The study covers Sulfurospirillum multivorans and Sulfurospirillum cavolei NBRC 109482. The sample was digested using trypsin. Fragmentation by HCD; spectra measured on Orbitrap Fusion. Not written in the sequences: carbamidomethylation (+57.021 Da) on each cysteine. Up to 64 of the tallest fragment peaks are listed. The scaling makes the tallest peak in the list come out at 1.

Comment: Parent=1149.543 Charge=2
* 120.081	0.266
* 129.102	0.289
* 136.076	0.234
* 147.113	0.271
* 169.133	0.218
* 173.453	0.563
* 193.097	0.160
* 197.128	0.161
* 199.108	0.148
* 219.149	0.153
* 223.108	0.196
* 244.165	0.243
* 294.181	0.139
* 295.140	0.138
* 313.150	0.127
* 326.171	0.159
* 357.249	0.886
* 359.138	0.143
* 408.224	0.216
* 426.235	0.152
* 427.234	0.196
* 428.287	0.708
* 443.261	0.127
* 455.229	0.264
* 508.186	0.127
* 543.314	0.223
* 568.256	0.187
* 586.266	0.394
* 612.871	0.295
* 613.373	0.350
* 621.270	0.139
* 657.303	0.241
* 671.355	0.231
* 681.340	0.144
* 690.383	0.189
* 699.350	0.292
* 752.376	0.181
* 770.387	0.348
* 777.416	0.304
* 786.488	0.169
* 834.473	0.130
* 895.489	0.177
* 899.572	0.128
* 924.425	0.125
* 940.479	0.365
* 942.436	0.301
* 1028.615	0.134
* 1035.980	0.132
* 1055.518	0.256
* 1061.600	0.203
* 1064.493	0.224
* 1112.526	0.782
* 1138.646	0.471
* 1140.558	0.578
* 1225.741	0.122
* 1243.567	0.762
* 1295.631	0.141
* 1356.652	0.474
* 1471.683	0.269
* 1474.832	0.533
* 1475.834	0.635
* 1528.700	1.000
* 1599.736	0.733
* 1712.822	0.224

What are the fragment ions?
immonium F	120.081
y1-H2O	129.102
immonium Y	136.076
y1	147.113
internal PT	199.108
internal GGPT	313.150
y3	357.249
internal PTC	359.138
b5-H2O	408.224
b5	426.235
y4	428.287
y5	543.314
b6-H2O	568.256
b6	586.266
a7	671.355
b7-H2O	681.340
y6	690.383
b7	699.350
b8-H2O	752.376
b8	770.387
y7	777.416
b10-H2O	924.425
y8	940.479
b10	942.436
y19++	1035.980
b11	1055.518
y20++	1064.493
y10	1112.526
y12	1356.652
y13	1471.683
y14	1528.700
y15	1599.736
y16	1712.822

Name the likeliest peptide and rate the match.
LGGPTCLAGDIMGDYSFDAPLK, secure, 99%

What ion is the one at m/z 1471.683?
m/z 1471.683 corresponds to y13, i.e. the last 13 residues (DIMGDYSFDAPLK), charge 1+.

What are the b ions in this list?
b5, b6, b7, b8, b10 and b11.

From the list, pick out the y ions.
y1, y3, y4, y5, y6, y7, y8, y10, y12, y13, y14, y15, y16, y19 and y20.